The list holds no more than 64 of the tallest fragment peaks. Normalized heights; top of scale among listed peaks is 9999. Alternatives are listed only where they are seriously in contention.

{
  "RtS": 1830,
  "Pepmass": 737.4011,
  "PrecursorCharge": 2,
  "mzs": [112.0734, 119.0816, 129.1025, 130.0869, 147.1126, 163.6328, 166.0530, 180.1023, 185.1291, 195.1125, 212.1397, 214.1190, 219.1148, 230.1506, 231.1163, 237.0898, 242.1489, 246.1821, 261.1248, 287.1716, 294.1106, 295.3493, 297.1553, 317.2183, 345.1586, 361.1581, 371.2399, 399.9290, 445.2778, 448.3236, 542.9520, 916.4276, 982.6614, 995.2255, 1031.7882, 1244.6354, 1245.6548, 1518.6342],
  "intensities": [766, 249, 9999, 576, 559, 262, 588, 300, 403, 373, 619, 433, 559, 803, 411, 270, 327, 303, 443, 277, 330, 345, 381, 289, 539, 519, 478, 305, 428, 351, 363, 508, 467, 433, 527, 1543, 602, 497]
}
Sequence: TKGEAGTGDVIQAVK
Probability: 99%
PTMs: none
Molecular formula: C62H108N18O23
Share of listed intensity explained: 58%
Bond coverage: 7 of 14
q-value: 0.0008
Protein match: Pyridoxal 5'-phosphate synthase subunit PdxS (pdxS, S6A3I1)
Residues whose order the peaks leave open: T1-K2, E4-V10
Peak annotations: y1 = 147.1126, y2 = 246.1821, y3 = 317.2183, y4 = 445.2778, y13 = 1244.6354, b2 = 230.1506, b3 = 287.1716, b10 = 916.4276, y1-18 = 129.1025, y1-17 = 130.0869, b2-18 = 212.1397

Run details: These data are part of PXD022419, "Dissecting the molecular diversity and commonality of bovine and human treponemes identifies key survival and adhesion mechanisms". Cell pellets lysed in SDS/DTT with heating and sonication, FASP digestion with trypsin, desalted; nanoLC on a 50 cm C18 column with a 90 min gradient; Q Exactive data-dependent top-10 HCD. Sample details: organism: Treponema pedis; material: cell pellet. Proteins were digested with trypsin. The data come from Q Exactive.